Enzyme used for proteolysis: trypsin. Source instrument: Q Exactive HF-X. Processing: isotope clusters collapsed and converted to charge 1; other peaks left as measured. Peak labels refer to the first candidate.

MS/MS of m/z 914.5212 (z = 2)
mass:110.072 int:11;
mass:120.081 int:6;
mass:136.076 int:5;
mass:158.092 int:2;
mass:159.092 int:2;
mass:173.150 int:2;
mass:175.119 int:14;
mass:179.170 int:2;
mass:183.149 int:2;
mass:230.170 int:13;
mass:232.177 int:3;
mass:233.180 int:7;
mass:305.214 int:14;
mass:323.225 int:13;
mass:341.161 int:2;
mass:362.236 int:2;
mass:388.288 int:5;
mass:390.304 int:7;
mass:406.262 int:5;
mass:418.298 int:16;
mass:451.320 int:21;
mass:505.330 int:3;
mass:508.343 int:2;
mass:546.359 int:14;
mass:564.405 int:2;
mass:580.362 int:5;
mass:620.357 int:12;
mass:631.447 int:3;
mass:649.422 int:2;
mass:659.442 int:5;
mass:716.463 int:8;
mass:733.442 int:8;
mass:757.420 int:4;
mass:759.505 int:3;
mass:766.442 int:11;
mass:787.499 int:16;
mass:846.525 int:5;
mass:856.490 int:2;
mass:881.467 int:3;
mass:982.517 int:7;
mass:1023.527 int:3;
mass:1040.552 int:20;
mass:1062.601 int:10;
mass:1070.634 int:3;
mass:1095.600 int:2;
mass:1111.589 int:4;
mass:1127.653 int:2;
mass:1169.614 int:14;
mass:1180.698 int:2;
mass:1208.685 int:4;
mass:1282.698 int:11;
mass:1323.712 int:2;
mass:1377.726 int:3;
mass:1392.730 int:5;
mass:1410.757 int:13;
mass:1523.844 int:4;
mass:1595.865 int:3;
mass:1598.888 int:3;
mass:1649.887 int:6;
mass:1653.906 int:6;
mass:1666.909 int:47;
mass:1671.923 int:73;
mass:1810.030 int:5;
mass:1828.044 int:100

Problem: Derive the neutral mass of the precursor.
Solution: Mass (neutral) 1827.028 Da, computed as (m/z − 1.00728) × 2.

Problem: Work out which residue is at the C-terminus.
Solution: Lysine [K].

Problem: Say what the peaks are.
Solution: {"y1": 451.320, "y2": 580.362, "y3": 766.442, "y4": 881.467, "y5": 982.517, "y6": 1095.600, "y7": 1208.685, "y8": 1323.712, "b1": 406.262, "b2": 505.330, "b3": 620.357, "b4": 733.442, "b5": 846.525, "b7": 1062.601, "b9": 1377.726, "precursor": 1828.044, "imm W": 159.092, "cleaved tag": 305.214}

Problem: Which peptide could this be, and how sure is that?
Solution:
1. [+304.2071]-TVDLLTDWEK[+304.2071], 99%